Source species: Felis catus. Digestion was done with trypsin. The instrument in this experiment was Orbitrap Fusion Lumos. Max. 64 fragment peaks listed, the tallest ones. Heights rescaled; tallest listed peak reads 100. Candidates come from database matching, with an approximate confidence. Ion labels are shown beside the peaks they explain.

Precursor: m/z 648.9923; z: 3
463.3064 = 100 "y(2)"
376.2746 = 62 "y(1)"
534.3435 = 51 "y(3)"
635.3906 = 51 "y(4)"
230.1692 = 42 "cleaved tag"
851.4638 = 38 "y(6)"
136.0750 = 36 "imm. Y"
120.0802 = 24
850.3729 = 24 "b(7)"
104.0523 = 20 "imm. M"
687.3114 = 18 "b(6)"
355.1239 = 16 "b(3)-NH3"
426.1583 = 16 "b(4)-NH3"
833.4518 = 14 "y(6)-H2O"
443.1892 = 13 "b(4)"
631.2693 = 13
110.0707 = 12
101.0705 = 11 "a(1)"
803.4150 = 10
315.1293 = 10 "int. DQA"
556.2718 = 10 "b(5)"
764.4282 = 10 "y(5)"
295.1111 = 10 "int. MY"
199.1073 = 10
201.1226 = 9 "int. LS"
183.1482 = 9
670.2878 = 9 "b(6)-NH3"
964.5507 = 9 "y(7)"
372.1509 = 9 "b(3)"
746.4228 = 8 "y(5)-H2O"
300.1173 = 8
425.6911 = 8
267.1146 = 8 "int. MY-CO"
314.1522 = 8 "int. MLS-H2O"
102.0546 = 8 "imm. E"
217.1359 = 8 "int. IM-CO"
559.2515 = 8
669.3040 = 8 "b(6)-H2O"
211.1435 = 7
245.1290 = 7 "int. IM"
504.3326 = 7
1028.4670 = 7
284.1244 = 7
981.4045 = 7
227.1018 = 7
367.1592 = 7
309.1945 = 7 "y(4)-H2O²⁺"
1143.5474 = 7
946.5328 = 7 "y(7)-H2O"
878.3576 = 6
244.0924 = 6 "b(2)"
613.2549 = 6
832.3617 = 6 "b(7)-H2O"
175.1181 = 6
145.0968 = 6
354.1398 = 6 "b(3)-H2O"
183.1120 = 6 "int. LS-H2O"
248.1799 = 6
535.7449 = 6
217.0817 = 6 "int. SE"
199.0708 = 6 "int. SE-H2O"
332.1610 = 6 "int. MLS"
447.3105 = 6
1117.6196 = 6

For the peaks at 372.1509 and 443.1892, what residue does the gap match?
Gap: 71.0383 | Match: alanine (A) | Residue mass: 71.0371

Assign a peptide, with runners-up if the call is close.
QDQAIMYMLSETASK(tmt) - near certain, 99%